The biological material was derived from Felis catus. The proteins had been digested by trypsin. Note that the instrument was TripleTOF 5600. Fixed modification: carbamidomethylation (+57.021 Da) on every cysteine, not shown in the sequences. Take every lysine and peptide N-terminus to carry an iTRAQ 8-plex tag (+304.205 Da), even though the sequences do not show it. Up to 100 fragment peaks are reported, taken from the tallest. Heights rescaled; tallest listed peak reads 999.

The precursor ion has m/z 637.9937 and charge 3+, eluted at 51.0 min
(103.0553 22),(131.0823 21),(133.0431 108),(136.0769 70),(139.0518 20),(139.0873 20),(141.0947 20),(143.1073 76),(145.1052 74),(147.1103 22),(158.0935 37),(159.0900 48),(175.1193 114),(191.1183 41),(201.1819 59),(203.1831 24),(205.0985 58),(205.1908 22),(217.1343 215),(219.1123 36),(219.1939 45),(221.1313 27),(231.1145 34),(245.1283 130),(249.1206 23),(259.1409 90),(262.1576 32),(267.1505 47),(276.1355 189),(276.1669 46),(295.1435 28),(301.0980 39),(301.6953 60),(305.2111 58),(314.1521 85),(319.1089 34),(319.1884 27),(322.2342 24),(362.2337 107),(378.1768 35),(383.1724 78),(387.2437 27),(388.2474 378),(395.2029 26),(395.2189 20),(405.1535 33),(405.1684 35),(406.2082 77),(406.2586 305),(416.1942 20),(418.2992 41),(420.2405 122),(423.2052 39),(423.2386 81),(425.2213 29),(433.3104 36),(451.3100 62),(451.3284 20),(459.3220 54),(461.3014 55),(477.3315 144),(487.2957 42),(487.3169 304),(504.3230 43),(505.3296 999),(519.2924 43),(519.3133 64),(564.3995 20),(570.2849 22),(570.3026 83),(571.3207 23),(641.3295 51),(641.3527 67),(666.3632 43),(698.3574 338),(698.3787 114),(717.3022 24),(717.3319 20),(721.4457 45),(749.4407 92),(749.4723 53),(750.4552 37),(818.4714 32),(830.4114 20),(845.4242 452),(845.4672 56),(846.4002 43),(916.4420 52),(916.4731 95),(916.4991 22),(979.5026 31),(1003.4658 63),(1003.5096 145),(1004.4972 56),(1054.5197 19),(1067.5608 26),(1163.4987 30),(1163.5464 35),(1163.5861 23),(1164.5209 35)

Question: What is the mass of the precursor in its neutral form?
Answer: 1910.959 Da, found by subtracting 1.00728 from the m/z and multiplying the difference by 3.

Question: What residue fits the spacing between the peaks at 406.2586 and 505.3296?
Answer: gap=99.0710; residue=valine (V); residue mass=99.0684

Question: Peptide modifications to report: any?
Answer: No, there is none to report.

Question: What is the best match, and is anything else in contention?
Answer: TVPFCSAFGAFFTR, 0.99

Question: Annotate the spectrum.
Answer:
175.1193: y1
276.1669: y2
423.2386: y3
570.3026: y4
641.3295: y5
698.3574: y6
845.4242: y7
916.4731: y8
1003.5096: y9
1163.5464: y10
406.2586: b1
505.3296: b2
749.4407: b4
1067.5608: b7
158.0935: y1-NH3
259.1409: y2-NH3
406.2082: y3-NH3
487.3169: b2-H2O
477.3315: a2
191.1183: internal AF-CO
205.0985: internal FG
217.1343: internal PF-CO
219.1123: internal AF
245.1283: internal PF
267.1505: internal FF-CO
276.1355: internal AFG
295.1435: internal FF
301.0980: internal CSA-H2O
319.1089: internal CSA
423.2052: internal FGAF
133.0431: immonium C(cam)
305.2111: whole tag

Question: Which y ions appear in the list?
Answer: y1, y2, y3, y4, y5, y6, y7, y8, y9 and y10.

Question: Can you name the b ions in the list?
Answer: b1, b2, b4 and b7.

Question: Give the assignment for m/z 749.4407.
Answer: The ion observed at m/z 749.4407 is b4. It represents the first 4 residues (TVPF), charge 1+.